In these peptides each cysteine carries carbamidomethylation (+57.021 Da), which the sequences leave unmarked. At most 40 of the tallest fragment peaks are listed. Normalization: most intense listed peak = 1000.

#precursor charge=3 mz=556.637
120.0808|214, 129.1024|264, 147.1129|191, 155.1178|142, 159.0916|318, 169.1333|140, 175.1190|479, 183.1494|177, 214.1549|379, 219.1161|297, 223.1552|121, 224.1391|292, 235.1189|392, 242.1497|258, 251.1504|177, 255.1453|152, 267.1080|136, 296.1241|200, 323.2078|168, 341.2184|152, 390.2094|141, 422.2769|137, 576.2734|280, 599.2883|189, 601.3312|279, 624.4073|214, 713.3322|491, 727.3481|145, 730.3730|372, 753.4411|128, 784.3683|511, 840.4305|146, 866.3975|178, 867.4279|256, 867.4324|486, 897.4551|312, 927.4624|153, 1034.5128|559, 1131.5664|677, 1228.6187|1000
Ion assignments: 175.1190: y1 +R, 390.2094: y4 +SGA, 576.2734: y6 +GE, 713.3322: y7 +H, 784.3683: y8 +A, 897.4551: y9 +L, 1034.5128: y10 +H, 1131.5664: y11 +P, 1228.6187: y12 +P, 242.1497: b2 +QL, 341.2184: b3 +V, 224.1391: b2-H2O, 323.2078: b3-H2O, 422.2769: b4-H2O, 753.4411: b7-H2O, 214.1549: a2, 223.1552: int HL-CO, 235.1189: int PH, 251.1504: int HL
Candidate sequences:
  QLVVPPHLAHGESGAR: 99%
Elemental formula: C73H118N24O21; Monoisotopic mass: 1666.8903 Da; Share of listed intensity explained: 59%; Source protein: peptidylprolyl isomerase (FKBP10, A0A8C0YU11); Protein positions: 453-468
Further peaks fit a co-eluting peptide: WSLQSEAHR, 2+, precursor 557.28. Ions: 599.2883: y5, 727.3481: y6, 840.4305: y7, 927.4624: y8

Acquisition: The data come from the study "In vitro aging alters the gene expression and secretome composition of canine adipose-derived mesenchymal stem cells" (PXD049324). Taxonomy: Canis lupus familiaris. Peptides were produced with trypsin as the protease. The instrument in this experiment was Q Exactive Plus.